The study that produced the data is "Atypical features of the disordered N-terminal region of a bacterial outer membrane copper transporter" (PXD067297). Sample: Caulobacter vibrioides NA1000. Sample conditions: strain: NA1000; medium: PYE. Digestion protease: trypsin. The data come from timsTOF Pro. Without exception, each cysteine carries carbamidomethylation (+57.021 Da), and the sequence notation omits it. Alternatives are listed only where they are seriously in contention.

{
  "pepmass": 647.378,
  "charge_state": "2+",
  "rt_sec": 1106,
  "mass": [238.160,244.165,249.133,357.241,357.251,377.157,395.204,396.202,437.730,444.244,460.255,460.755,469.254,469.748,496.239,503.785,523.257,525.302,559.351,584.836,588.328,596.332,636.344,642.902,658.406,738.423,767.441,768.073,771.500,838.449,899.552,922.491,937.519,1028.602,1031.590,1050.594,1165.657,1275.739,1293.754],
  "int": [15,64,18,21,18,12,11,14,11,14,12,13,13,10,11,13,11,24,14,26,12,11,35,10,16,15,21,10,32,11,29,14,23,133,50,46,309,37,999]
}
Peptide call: KHEQIVTTLPK (prob. 99%)
Modifications: none; Theoretical neutral mass: 1292.7452 Da; Bonds covered: 8 of 10; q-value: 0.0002; Protein match: Large ribosomal subunit protein bL17 (rplQ, B8H4G0); Position in protein: 30-40; Species: Caulobacter vibrioides; Measured neutral mass: 1292.741 Da; Order taken from the database: P10-K11
Explained peaks: y2 (244.165); y3 (357.251); y5 (559.351); y6 (658.406); y7 (771.500); y8 (899.552); y9 (1028.602); y10 (1165.657); b3 (395.204); b4 (523.257); b5 (636.344); b8 (937.519); b8^2 (469.254); b9 (1050.594); b2-NH3 (249.133); b8-H2O^2 (460.255); prec (1293.754); b8-H2O^2 isotope (460.755)